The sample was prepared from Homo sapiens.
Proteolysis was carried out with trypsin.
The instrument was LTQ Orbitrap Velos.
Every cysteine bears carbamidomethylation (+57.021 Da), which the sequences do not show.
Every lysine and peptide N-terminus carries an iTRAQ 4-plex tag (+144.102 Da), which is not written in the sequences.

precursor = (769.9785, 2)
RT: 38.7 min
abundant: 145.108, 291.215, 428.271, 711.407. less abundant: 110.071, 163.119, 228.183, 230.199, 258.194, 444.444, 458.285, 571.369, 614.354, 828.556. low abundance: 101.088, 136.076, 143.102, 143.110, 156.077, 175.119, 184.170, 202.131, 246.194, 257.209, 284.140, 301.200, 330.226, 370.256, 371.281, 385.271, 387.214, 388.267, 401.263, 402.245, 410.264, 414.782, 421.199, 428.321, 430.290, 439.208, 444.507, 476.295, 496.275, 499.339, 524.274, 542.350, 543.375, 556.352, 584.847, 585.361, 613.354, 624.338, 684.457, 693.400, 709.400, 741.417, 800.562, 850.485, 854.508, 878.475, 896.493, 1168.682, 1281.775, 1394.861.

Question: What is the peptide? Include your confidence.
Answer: IIGAGKPWHK (confidence 99%)

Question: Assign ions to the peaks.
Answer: 291.215 (y(1)), 428.271 (y(2)), 614.354 (y(3)), 711.407 (y(4)), 1168.682 (y(8)), 584.847 (y(8)++), 1281.775 (y(9)), 258.194 (b(1)), 371.281 (b(2)), 499.339 (b(4)), 828.556 (b(6)), 414.782 (b(6)++), 410.264 (y(2)-H2O), 693.400 (y(4)-H2O), 230.199 (a(1)), 800.562 (a(6)), 284.140 (PW internal), 330.226 (GK internal), 370.256 (KP internal), 401.263 (AGK internal), 421.199 (PWH internal), 458.285 (GAGK internal), 613.354 (GKPW internal), 110.071 (Imm-H), 145.108 (cleaved tag)